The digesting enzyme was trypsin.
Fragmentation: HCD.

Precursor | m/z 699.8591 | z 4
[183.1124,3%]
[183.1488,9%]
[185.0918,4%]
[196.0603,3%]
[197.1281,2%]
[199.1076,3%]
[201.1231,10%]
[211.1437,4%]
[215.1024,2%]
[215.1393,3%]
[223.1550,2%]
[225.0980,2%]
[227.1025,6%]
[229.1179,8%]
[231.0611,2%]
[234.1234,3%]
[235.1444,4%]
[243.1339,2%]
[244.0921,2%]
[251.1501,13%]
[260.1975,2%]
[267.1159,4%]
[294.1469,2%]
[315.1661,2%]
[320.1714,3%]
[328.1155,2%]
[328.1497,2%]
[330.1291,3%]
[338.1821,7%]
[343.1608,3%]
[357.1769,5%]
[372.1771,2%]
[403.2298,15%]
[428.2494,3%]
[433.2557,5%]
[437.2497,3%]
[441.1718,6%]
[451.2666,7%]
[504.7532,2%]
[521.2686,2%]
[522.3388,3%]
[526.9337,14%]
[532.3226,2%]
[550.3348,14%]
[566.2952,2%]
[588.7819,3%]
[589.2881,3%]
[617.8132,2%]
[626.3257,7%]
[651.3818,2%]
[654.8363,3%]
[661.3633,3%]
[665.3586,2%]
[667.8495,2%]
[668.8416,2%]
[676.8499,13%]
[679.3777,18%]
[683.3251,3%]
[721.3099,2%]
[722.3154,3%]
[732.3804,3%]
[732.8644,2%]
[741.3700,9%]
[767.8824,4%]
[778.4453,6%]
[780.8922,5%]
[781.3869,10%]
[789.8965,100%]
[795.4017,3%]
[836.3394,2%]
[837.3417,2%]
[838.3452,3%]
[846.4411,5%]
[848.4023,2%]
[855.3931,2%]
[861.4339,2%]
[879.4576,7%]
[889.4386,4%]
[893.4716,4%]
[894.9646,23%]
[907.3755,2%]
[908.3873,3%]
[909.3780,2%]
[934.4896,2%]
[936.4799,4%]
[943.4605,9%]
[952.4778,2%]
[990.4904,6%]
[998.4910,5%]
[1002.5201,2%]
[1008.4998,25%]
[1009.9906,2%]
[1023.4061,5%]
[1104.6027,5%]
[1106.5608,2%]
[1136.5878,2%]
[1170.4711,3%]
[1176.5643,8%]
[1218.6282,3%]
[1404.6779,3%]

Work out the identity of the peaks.
- int(SL-18), 183.11
- int(PL-28), 183.15
- int(LT-18), 197.13
- int(TP), 199.11
- int(SL), 201.12
- int(PL), 211.14
- int(VD), 215.10
- int(LT), 215.14
- a2, 223.16
- int(HS), 225.10
- int(PE), 227.10
- int(VE), 229.12
- int(DD), 231.06
- int(EL), 243.13
- b2, 251.15
- b3-18, 320.17
- int(DDP), 328.12
- int(PET), 328.15
- int(VDD), 330.13
- b3, 338.18
- y3, 403.23
- b4-18, 433.26
- int(HSLV), 437.25
- b4, 451.27
- b9(2+), 504.75
- a5, 522.34
- y13(3+), 526.93
- b5-18, 532.32
- b5, 550.33
- y10-17(2+), 617.81
- y10(2+), 626.33
- a6, 651.38
- b6-18, 661.36
- y11-18(2+), 667.85
- y11(2+), 676.85
- b6, 679.38
- y12-17(2+), 732.86
- y12(2+), 741.37
- b7, 778.45
- y13-18(2+), 780.89
- y13-17(2+), 781.39
- y13(2+), 789.90
- y14(2+), 846.44
- y7, 861.43
- b8, 893.47
- y15(2+), 894.96
- y16(2+), 952.48
- b9-18, 990.49
- y8, 998.49
- b9, 1008.50
- y17(2+), 1009.99
- y9-18, 1136.59
- b11, 1218.63

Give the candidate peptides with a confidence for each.
IHSLVEVDDPLPETPRHELTDVER
Confidence in the match: 99%
Alternative assignments: none found

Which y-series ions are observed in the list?
y3, y7, y8, y10, y11, y12, y13, y14, y15, y16 and y17.